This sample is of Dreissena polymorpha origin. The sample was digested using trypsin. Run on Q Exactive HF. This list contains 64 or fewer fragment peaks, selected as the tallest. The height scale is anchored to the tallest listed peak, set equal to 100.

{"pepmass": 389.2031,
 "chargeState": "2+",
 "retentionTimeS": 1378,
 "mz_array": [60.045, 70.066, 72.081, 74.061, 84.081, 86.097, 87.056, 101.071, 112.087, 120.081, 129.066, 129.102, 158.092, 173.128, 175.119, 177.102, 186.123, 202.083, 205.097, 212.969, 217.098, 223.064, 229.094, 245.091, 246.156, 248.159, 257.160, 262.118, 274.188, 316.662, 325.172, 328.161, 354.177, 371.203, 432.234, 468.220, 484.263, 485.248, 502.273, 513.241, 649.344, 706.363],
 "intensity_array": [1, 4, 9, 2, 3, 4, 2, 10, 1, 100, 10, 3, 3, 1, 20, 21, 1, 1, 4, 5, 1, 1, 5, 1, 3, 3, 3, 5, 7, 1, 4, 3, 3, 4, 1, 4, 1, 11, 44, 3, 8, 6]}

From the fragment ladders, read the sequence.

Neutral mass 776.392 Da (precursor m/z 389.2031, 2+).

y ladder, read from the C-terminal end, beginning with water plus a proton (19.018):
y1 175.119: +156.101 = R
y2 274.188: +99.069 = V
y4 502.273: +228.085 = a gap, perhaps M + P, or N + N
y5 649.344: +147.071 = F
y6 706.363: +57.019 = G
Step from the last y ion to MH+: 71.04 = A

Combined: AGF(228.085 Da)VR. These steps give only the mass of each gap.

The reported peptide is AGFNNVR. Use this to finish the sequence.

NN weighs 228.086, for the gap of 228.085.
The peptide's calculated mass is 776.393 Da.

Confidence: 0.99
Labelled peaks:
- 175.119: y1
- 274.188: y2
- 502.273: y4
- 649.344: y5
- 325.172: y5²⁺
- 706.363: y6
- 129.066: b2
- 158.092: y1-NH3
- 257.160: y2-NH3
- 371.203: y3-NH3
- 484.263: y4-H2O
- 485.248: y4-NH3
- 316.662: y5-NH3²⁺
- 101.071: a2
- 177.102: GF-CO internal
- 205.097: GF internal
- 229.094: NN internal
- 262.118: FN internal
- 328.161: NNV internal
- 72.081: imm(V)
- 87.056: imm(N)
- 112.087: imm(R-NH3)
- 120.081: imm(F)